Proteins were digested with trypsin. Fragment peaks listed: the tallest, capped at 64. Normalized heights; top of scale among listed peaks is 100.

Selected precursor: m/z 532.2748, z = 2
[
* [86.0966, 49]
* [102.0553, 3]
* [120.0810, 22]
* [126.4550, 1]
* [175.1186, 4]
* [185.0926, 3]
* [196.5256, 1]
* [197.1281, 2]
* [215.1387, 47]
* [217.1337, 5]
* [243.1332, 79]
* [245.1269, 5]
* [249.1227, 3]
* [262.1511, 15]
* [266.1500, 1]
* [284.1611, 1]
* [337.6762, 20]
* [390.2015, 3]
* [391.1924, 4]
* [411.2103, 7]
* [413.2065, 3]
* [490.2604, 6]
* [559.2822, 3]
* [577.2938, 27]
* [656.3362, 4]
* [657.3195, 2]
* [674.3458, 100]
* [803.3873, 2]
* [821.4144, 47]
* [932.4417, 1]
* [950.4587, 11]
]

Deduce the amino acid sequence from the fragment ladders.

With a charge of 2+, the precursor at m/z 532.2748 amounts to 1062.535 Da as a neutral molecule.

y-ion series, C-terminus onward, starting at 19.018 (water plus a proton):
y1 175.1186: +156.1008 = R
y2 262.1511: +87.0325 = S
y3 391.1924: +129.0413 = E
y4 490.2604: +99.0680 = V
y5 577.2938: +87.0334 = S
y6 674.3458: +97.0520 = P
y7 821.4144: +147.0686 = F
y8 950.4587: +129.0443 = E
What is left from the last y ion to MH+: 113.08 = L/I

b ladder from the N-terminus, baseline proton = 1.007:
b2 243.1332: +242.1259 = a mass that would fit E + L/I, or K + N
b3 390.2015: +147.0683 = F

With a calculated mass of 1062.535 Da, IEFPSVESR is the matched peptide. Note that the steps do not separate L from I.

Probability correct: 99%
Fragment annotation: 86.0966 (imm(L/I)), 102.0553 (imm(E)), 120.0810 (imm(F)), 175.1186 (y(1)), 185.0926 (int(PS)), 215.1387 (a(2)), 243.1332 (b(2)), 245.1269 (y(2)-NH3), 262.1511 (y(2)), 266.1500 (int(PSV-H2O)), 284.1611 (int(PSV)), 337.6762 (y(6)++), 390.2015 (b(3)), 391.1924 (y(3)), 411.2103 (y(7)++), 490.2604 (y(4)), 559.2822 (y(5)-H2O), 577.2938 (y(5)), 656.3362 (y(6)-H2O), 657.3195 (y(6)-NH3), 674.3458 (y(6)), 821.4144 (y(7)), 932.4417 (y(8)-H2O), 950.4587 (y(8))